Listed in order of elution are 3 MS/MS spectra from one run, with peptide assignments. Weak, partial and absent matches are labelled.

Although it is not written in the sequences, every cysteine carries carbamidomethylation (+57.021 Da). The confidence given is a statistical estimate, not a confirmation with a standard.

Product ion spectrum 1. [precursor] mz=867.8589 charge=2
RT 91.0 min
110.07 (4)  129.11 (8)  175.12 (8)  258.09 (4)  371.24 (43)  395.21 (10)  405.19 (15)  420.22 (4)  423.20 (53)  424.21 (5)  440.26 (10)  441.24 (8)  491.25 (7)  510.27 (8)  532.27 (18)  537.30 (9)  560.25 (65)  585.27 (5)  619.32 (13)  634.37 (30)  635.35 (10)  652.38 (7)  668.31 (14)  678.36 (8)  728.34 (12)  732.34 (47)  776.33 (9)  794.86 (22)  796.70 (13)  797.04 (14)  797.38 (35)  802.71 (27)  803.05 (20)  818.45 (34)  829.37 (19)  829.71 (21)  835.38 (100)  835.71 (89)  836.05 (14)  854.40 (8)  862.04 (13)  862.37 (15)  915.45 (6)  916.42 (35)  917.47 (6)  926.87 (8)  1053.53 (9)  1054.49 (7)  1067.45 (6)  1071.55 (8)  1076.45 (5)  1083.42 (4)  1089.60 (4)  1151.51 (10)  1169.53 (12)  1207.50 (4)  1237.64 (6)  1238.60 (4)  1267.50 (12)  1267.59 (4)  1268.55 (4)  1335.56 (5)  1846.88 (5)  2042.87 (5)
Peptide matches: no reliable match
Measured neutral mass: 1733.703 Da

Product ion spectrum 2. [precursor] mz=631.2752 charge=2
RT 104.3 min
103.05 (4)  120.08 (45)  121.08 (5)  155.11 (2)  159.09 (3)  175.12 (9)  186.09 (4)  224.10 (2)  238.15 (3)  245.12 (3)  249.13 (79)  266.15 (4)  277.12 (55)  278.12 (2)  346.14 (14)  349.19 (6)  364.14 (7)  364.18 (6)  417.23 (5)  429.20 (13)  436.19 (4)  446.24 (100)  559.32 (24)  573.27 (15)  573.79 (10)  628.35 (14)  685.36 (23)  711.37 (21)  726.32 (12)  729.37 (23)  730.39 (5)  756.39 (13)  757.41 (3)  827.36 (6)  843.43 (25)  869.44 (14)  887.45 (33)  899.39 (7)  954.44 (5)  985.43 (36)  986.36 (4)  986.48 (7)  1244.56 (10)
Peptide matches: {"FESATS[Phospho]LPSSR": 0.99}
Monoisotopic mass: 1260.5387 Da
Bonds covered: 7 of 10
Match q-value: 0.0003
Measured neutral mass: 1260.536 Da
Peak assignments: y1+ = 175.12; y3+ = 349.19; y4+ = 446.24; y5+ = 559.32; y6+ = 726.32; y7+ = 827.36; y9+ = 985.43; b2+ = 277.12; y2-NH3+ = 245.12; y4-NH3+ = 429.20; y6-H3PO4+ = 628.35; y9-H3PO4+ = 887.45; b3-H2O+ = 346.14; a2+ = 249.13; imm F = 120.08

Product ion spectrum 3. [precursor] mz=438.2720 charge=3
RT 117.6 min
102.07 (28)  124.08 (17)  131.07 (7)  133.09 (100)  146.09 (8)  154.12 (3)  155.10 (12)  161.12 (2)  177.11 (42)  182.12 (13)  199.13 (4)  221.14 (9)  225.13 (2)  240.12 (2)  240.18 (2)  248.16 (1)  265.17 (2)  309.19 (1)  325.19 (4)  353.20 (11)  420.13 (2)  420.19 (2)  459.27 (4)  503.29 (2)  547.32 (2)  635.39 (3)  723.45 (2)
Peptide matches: no confident match
Measured neutral mass: 1311.794 Da

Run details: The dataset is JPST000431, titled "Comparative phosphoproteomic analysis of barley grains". Sample details: organism: Hordeum vulgare; material: seed embryo; extract: phosphopeptide enrichment (HAMMOC). The protease here was trypsin. Mass spectrometer: TripleTOF 5600.